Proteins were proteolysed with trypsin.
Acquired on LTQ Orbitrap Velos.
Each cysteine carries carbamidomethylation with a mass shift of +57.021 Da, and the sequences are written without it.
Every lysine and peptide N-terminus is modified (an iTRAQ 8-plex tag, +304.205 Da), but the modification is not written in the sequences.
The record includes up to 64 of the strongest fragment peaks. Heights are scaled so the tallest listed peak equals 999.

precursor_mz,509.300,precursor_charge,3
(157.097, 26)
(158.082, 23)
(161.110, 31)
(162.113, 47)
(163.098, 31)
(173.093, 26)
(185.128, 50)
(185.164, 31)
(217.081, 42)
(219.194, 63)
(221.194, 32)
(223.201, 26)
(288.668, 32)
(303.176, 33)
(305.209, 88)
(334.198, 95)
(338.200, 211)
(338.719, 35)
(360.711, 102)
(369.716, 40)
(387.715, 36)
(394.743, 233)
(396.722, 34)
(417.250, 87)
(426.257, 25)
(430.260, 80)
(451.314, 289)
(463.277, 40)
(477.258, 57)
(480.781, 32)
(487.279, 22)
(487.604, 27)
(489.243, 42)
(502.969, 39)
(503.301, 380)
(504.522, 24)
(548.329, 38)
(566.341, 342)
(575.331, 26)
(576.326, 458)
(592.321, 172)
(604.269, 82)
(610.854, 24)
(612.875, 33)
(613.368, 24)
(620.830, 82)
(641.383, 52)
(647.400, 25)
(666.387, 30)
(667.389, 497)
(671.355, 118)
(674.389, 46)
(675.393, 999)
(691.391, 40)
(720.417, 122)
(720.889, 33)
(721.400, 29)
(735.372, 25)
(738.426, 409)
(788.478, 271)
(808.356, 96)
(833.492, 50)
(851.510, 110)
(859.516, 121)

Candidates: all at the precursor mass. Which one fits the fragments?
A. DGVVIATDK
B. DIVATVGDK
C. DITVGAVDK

Candidate A: DGVVIATDK.

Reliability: fairly confident, 90%
Annotated peaks: 157.10: internal GV; 173.09: internal AT; 185.13: internal IA; 217.08: internal TD; 305.21: cleaved tag; 334.20: y3++; 360.71: y4-H2O++; 369.72: y4++; 417.25: y5-H2O++; 426.26: y5++; 451.31: y1; 477.26: b2; 503.30: p-H2O+++; 548.33: a3; 566.34: y2; 576.33: b3; 647.40: a4; 667.39: y3; 675.39: b4; 720.42: y4-H2O; 721.40: y4-NH3; 738.43: y4; 788.48: b5; 833.49: y5-H2O; 851.51: y5; 859.52: b6